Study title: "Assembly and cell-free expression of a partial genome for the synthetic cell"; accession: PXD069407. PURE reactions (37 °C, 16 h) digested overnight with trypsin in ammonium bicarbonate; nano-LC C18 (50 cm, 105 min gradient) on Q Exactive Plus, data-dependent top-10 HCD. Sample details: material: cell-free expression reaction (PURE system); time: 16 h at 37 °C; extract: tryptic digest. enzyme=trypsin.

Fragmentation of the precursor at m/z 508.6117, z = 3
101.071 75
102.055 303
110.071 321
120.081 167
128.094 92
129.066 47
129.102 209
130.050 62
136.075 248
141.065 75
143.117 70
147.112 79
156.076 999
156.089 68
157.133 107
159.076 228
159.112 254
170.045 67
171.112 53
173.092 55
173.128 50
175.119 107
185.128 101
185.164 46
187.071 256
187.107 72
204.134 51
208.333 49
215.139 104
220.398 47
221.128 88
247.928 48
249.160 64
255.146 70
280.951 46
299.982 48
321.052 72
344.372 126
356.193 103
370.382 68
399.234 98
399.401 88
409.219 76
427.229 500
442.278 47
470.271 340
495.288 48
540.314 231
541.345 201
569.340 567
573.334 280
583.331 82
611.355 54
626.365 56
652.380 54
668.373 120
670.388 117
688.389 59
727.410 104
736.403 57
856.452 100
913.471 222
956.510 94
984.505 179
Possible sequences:
  RIEAVTGEGAIATVH (prob. 99%)
PTMs: none | Molecular formula: C65H110N20O22 | Calculated monoisotopic mass: 1522.8104 Da | Precursor mass error: +1.9 ppm | Explained intensity: 66% | Cleavages seen: 12 of 14 | Measured neutral mass: 1522.813 Da | Specificity: one end was not made by the enzyme
Fragment ions: 156.076: y(1) | 569.340: b(5) | 427.229: y(4) | 470.271: b(4) | 110.071: immonium H | 102.055: immonium E | 187.071: int(GE) | 540.314: y(5) | 159.076: int(TG) | 913.471: b(9) | 541.345: a(5) | 984.505: b(10) | 668.373: y(7) | 670.388: b(6) | 157.133: int(AI-CO) | 727.410: b(7) | 356.193: y(3) | 185.128: int(AI) | 856.452: b(8) | 399.234: b(3) | 956.510: a(10) | 409.219: y(4)-H2O | 141.065: int(TG-H2O) | 101.071: int(GA-CO) | 143.117: int(AV-CO) | 255.146: y(2) | 173.092: int(AT) | 652.380: b(6)-H2O | 611.355: y(6) | 171.112: int(AV) | 129.066: int(GA) | 442.278: a(4)